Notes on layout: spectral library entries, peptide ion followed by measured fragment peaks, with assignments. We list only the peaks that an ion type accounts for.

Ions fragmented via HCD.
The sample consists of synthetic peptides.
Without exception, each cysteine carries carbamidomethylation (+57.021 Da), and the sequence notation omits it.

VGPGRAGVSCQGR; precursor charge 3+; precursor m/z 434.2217
(112.087,5) [immonium R-NH3]
(127.086,8) [int. GP-CO]
(129.102,17) [a2]
(133.043,5) [immonium C(cam)]
(155.081,5) [int. GP]
(157.097,9) [b2]
(158.092,7) [y1-NH3]
(175.119,13) [y1]
(215.113,3) [y2-NH3]
(232.140,8) [y2]
(343.172,7) [y3-NH3]
(360.198,14) [y3]
(368.205,4) [int. GPGR]
(439.241,10) [int. PGRAG]
(503.202,3) [y4-NH3]
(510.316,8) [a6]
(520.228,14) [y4]
(524.259,23) [y10++]
(538.311,7) [b6]
(564.273,9) [y11-NH3++]
(567.335,6) [a7]
(572.784,46) [y11++]
(590.233,3) [y5-NH3]
(592.291,6) [y12-H2O++]
(592.785,15) [y12-NH3++]
(595.330,7) [b7]
(601.295,100) [y12++]
(607.255,24) [y5]
(763.349,12) [y7]
(834.388,20) [y8]
(1030.483,9) [y10-NH3]
Posterior probability: 99%

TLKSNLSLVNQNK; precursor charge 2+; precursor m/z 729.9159
(129.102,67) [y1-H2O]
(147.113,6) [y1]
(187.144,26) [a2]
(215.139,11) [b2]
(261.155,12) [y2]
(343.234,8) [b3]
(389.212,5) [y3]
(430.267,11) [b4]
(443.258,5) [int. LKSN]
(486.229,7) [y4-NH3]
(503.256,37) [y4]
(544.309,5) [b5]
(602.324,17) [y5]
(613.842,5) [y11-H2O++]
(614.341,13) [y11-NH3++]
(622.850,100) [y11++]
(657.393,18) [b6]
(679.399,10) [y12++]
(715.411,14) [y6]
(721.408,54) [precursor-NH3++]
(744.425,5) [b7]
(802.441,42) [y7]
(857.505,7) [b8]
(915.525,15) [y8]
(956.576,13) [b9]
(1029.572,20) [y9]
(1098.591,5) [y10-H2O]
(1099.569,8) [y10-NH3]
(1116.600,66) [y10]
(1244.694,19) [y11]
Posterior probability: 99%